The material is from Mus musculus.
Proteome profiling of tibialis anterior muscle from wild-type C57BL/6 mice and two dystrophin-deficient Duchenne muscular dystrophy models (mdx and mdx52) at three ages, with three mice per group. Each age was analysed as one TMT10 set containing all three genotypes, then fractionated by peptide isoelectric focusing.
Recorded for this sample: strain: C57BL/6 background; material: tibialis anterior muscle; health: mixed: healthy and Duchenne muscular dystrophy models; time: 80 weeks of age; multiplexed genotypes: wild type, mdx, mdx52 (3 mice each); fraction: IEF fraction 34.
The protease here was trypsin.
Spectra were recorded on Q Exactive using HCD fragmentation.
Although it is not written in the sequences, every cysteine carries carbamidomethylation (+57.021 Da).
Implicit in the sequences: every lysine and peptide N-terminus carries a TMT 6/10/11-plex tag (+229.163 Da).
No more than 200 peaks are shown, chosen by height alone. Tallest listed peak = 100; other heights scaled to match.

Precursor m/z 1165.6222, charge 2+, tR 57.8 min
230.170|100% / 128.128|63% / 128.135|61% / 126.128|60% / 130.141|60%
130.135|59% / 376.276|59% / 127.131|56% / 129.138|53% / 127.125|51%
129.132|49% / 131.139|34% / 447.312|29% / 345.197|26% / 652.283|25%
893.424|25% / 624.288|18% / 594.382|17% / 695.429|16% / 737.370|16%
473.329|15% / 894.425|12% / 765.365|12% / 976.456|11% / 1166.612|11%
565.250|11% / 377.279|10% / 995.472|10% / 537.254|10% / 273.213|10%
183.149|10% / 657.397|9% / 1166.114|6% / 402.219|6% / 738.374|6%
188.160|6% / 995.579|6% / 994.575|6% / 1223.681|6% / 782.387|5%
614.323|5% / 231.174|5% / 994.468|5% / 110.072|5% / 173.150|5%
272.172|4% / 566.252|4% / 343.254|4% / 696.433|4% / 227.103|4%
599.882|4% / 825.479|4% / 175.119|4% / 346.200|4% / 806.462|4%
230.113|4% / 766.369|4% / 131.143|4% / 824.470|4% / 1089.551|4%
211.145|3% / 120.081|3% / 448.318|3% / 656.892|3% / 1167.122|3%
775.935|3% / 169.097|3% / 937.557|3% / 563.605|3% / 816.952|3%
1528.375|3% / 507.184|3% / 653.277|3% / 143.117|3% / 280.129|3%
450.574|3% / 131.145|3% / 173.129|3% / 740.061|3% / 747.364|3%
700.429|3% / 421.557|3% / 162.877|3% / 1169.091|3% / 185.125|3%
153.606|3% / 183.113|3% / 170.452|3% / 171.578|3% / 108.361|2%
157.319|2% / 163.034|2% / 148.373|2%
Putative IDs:
- DGM(diox)SLQTLTQGLETFAK [0.90]
Mass error: +2.5 ppm
Share of listed intensity explained: 83%
Bonds covered: 15 of 16
Order taken from the database: T9-Q10
Fragment annotation: 376.28 (y1), 447.31 (y2), 594.38 (y3), 695.43 (y4), 824.47 (y5), 937.56 (y6), 994.58 (y7), 1223.68 (y9), 345.20 (b1), 402.22 (b2), 565.25 (b3), 652.28 (b4), 765.37 (b5), 893.42 (b6), 994.47 (b7), 806.46 (y5-H2O), 976.46 (b7-H2O), 1089.55 (b8-H2O), 537.25 (a3), 624.29 (a4), 737.37 (a5), 230.11 (internal-QT), 120.08 (imm F), 230.17 (intact tag), 126.13 (reporter ion), 127.13 (reporter ion), 127.13 (reporter ion), 128.13 (reporter ion), 128.14 (reporter ion), 129.13 (reporter ion), 129.14 (reporter ion), 130.14 (reporter ion), 130.14 (reporter ion), 131.14 (reporter ion), 131.14 (reporter ion), 131.15 (reporter ion), 231.17 (intact tag M+1), 346.20 (b1 M+1), 377.28 (y1 M+1), 448.32 (y2 M+1), 566.25 (b3 M+1), 696.43 (y4 M+1), 738.37 (a5 M+1), 766.37 (b5 M+1), 894.43 (b6 M+1), 995.58 (y7 M+1)